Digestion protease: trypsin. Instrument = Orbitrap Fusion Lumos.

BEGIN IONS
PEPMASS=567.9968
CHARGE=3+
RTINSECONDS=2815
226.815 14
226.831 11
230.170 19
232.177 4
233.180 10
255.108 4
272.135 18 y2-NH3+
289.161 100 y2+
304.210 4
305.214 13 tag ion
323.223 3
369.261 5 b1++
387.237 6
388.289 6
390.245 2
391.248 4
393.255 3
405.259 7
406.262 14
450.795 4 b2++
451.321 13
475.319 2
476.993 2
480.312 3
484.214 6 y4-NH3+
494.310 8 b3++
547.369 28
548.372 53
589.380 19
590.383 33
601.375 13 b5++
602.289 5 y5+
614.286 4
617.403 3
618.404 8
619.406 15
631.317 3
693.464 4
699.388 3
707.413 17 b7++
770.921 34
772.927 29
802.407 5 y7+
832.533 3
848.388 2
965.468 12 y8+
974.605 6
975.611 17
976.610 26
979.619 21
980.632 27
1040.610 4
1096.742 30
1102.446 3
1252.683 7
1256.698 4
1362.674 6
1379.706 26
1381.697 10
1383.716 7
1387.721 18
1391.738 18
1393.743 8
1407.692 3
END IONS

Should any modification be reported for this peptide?
Yes, it has a TMTpro tag on the N-terminus and a TMTpro tag on K1.

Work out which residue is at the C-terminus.
Arginine, symbol R.

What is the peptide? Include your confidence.
[TMTpro]-K[TMTpro]YSLTPDNR
Estimated confidence: confident, 99%
Alternative assignments: none